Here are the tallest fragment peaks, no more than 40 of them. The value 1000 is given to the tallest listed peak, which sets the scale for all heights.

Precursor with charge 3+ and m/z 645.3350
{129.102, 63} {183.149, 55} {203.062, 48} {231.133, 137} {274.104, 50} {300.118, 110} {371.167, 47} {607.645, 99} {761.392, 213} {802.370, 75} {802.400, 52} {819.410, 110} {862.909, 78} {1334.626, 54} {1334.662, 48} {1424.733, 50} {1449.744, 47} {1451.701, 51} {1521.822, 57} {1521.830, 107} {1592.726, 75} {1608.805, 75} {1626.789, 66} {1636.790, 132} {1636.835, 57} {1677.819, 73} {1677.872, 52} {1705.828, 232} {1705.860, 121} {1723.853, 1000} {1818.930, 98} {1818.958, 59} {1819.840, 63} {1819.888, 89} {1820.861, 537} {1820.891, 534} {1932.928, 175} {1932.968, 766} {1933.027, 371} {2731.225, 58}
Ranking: {"LPSDAVGYRQEREGFLP": "highly likely"}
Precursor error: +7.1 ppm; Matched intensity: 42%; Bond coverage: 6 of 16; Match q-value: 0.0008; Protein: Sodium-coupled neutral amino acid transporter 5 (SLC38A5, Q8WUX1); Residues: 12-28; Taxon: Homo sapiens; Observed mass: 1932.983 Da; Stretches of unproven order: A5-F15
Fragment matches:
mz,ion
1723.853,y15
1820.891,y16
1705.828,b15
761.392,y13 2+
1636.790,y14
300.118,int(PSD)
1818.930,b16
1677.819,a15
1521.822,y13
183.149,a2
274.104,int(SDA)
1334.662,y11-NH3

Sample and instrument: organism=Homo sapiens. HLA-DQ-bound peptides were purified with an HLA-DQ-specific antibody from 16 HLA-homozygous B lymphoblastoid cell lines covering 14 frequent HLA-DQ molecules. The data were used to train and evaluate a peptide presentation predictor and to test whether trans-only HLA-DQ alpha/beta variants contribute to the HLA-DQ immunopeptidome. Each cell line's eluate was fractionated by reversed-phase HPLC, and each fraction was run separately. Conditions of this sample: run type: fraction series; strain: IHW09100; material: HLA-homozygous B lymphoblastoid cells; medium: RPMI with 15% fetal bovine serum and sodium pyruvate; extract: HLA-DQ-bound peptides (SPVL3 antibody affinity eluate); fraction: RP-HPLC fraction 21. Sample preparation did not include digestion with a protease. MS instrument: TripleTOF 5600.